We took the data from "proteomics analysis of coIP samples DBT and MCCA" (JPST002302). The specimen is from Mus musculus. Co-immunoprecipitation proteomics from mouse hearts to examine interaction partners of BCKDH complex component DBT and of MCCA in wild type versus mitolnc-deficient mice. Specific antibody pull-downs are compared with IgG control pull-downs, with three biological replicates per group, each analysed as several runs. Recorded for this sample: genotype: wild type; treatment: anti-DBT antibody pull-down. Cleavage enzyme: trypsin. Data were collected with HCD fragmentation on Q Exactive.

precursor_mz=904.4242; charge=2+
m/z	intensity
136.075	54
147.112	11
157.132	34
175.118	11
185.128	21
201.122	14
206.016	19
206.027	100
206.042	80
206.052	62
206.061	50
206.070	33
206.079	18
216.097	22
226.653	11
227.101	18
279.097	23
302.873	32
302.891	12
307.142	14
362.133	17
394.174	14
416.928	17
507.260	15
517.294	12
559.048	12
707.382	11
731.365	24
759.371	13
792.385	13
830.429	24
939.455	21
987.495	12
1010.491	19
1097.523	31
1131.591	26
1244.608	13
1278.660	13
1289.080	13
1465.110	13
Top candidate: ALYDTFSAFGN(+0.98)ILSC(+57.02)K (0.95)
Modifications: deamidation on N11 and carbamidomethylation on C15
Chemical formula: C82H122N18O26S
Error: -8.8 ppm
Share of listed intensity explained: 25%
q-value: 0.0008
Order not shown by the fragments: A1-L2, Y3-F6, G10-I12
Interpreted peaks:
m/z 147.112: y(1)+
m/z 307.142: y(2)+
m/z 394.174: y(3)+
m/z 507.260: y(4)+
m/z 792.385: y(7)+
m/z 939.455: y(8)+
m/z 1010.491: y(9)+
m/z 1097.523: y(10)+
m/z 185.128: b(2)+
m/z 157.132: a(2)+
m/z 136.075: immonium Y